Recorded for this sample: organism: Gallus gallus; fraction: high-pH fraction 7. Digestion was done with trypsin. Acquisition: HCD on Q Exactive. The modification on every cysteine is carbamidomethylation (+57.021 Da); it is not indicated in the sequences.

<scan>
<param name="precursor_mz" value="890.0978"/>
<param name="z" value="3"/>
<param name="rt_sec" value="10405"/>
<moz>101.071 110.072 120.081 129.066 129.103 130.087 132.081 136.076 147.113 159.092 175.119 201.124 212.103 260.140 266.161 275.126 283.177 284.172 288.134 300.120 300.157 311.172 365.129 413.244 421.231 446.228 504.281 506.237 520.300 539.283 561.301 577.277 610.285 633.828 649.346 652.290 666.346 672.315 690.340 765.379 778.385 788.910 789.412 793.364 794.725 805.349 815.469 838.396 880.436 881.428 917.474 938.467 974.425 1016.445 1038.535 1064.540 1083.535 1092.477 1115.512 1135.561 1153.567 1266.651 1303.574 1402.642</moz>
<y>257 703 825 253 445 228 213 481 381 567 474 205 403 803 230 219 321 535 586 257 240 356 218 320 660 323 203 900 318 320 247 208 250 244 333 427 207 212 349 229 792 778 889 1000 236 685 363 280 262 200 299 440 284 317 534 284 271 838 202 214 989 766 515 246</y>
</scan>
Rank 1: TWPDHGVPSDPGGVLDFLEEVHHK (99%)
Mods: none; Elemental formula: C121H174N32O37; Error: -0.1 ppm; Explained intensity: 67%; Bonds covered: 13 of 23; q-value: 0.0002; Observed mass: 2667.272 Da; Order not fixed by the main ion series: T1-W2, P3-V7, P8-D10, P11-G13, F17-L18
Peak annotations: y1 (147.11); y2 (284.17); y3 (421.23); y4 (520.30); y5 (649.35); y6 (778.39); y8 (1038.54); y9 (1153.57); y10 (1266.65); y10 2+ (633.83); y14 2+ (788.91); y17 2+ (938.47); b2 (288.13); b7 (793.36); b10 (1092.48); b13 (1303.57); b13 2+ (652.29); b14 (1402.64); y1-H2O (129.10); y1-NH3 (130.09); y2-H2O (266.16); y9-H2O (1135.56); y16-NH3 2+ (881.43); a2 (260.14); int PGG (212.10); int HH (275.13); int PSD (300.12); int PGGV (311.17); int PDHGV (506.24); int PGGVLD (539.28); imm(H) (110.07); imm(F) (120.08); imm(W) (159.09); y14 2+ isotope (789.41)